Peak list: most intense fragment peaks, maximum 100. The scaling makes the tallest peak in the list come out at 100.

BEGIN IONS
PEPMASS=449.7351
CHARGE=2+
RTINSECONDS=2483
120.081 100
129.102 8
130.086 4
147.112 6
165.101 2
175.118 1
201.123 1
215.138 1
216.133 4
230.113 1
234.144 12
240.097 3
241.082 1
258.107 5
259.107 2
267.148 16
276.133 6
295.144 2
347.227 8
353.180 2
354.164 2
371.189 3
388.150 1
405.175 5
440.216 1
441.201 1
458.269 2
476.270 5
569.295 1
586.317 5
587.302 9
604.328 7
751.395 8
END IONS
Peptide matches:
* FFQELSK [firm]
Mods: none | Error: -4.4 ppm | Explained intensity: 93% | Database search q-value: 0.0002 | Protein match: N-terminal kinase-like protein (Scyl1, Q9EQC5) | Observed mass: 897.456 Da
Labelled peaks: 120.081 is F immonium, 129.102 is y1-H2O, 130.086 is y1-NH3, 147.112 is y1, 201.123 is internal LS, 216.133 is y2-H2O, 230.113 is internal QE-CO, 234.144 is y2, 240.097 is internal QE-H2O, 258.107 is internal QE, 267.148 is a2, 276.133 is internal FQ, 295.144 is b2, 347.227 is y3, 353.180 is internal QEL-H2O, 371.189 is internal QEL, 405.175 is internal FQE, 476.270 is y4, 586.317 is y5-H2O, 587.302 is y5-NH3, 604.328 is y5, 751.395 is y6

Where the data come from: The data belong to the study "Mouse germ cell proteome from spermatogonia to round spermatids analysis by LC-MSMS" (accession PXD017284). The sample under study is from Mus musculus. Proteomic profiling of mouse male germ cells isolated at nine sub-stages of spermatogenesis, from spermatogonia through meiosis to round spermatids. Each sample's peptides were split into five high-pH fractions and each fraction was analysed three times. Conditions of this sample: material: male germ cells; fraction: fraction 4. Proteolytic enzyme: trypsin. These are HCD spectra acquired on Q Exactive HF.